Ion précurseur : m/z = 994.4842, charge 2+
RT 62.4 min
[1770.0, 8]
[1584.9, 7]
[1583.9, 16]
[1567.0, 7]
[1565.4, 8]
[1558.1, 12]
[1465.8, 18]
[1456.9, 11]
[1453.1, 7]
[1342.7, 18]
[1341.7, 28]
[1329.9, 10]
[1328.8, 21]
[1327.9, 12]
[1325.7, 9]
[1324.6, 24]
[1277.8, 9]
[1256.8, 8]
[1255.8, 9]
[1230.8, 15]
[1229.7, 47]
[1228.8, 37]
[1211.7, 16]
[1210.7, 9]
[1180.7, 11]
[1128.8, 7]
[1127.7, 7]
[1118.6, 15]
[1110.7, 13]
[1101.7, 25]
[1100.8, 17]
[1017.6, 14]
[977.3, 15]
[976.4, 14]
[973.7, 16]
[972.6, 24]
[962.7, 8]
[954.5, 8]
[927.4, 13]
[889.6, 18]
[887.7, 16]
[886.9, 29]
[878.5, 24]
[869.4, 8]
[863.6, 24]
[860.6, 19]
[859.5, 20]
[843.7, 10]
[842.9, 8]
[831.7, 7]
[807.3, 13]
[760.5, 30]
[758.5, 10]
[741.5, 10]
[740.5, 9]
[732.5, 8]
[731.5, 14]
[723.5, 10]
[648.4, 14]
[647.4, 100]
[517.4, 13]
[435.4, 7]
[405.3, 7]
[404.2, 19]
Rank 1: YVIM[Oxidation]GNNYQELPDFIR - almost certain, 99%
Modifications: oxidation on M4
Molecular formula: C90H134N22O27S
Matched intensity: 35%
Backbone bonds with an ion: 8 of 15
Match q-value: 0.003
Precursor neutral mass: 1986.954 Da
Order not shown by the fragments: Y1-V2, I3-M4, G5-N7, P12-D13, F14-R16
Interpreted peaks: [(435.4, "y3"), (647.4, "y5"), (760.5, "y6"), (889.6, "y7"), (1017.6, "y8"), (1180.7, "y9"), (1465.8, "y12"), (863.6, "y14²⁺"), (1228.8, "b10"), (1341.7, "b11"), (954.5, "b8-NH3"), (1324.6, "b11-NH3"), (648.4, "y5 13C"), (1325.7, "b11-NH3 13C"), (1342.7, "b11 13C")]

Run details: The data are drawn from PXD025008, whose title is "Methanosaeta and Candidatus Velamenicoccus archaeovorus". Sample conditions: run type: fraction series; organism: Methanosaeta and Candidatus Velamenicoccus archaeovorus (enrichment culture); material: cells; medium: methanogenic medium with limonene as carbon source; extract: 10 000 S pellet (10kS cells); fraction: gel slice 01. The enzyme used for digestion was trypsin. Peptides were fragmented with CID and the spectra were recorded on LTQ Orbitrap Velos. MS2 resolution: low (0.5 m/z tolerance).